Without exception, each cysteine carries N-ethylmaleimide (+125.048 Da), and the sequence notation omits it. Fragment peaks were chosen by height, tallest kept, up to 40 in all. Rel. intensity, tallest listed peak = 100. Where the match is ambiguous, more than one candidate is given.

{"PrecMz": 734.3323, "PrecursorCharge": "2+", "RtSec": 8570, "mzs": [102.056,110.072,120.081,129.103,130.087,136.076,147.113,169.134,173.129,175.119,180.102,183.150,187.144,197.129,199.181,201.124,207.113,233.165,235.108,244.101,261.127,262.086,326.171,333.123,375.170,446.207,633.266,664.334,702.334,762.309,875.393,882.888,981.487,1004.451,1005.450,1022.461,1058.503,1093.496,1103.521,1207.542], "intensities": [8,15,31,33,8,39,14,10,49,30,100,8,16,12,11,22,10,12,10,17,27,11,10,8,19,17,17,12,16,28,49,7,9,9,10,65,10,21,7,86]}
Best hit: LM(ox)NAFLECTER, probability 0.99
Calculated mass: 1466.6534 Da; Share of listed intensity explained: 52%; Bond coverage: 7 of 10; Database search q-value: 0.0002; Precursor neutral mass: 1466.650 Da; Residues whose order the peaks leave open: L1-M2, C8-E10
Identified fragments: imm. E = 102.056, imm. F = 120.081, y1 = 175.119, b2-CH4SO = 197.129, b2 = 261.127, internal M(ox)N = 262.086, internal M(ox)NA = 333.123, b3 = 375.170, b4 = 446.207, y4 = 633.266, precursor-CH4SO^2 = 702.334, y5 = 762.309, y6 = 875.393, y7-H2O = 1004.451, y7-H2O M+1 = 1005.450, y7 = 1022.461, y8 = 1093.496, y9 = 1207.542

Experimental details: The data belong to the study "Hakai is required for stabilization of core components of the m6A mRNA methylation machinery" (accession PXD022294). Sample origin: Drosophila melanogaster. Conditions of this sample: strain: S2R+; material: cells; genotype: control knockdown (lacZ dsRNA). The proteins had been digested by trypsin. Acquisition details: instrument Q Exactive Plus, fragmentation HCD.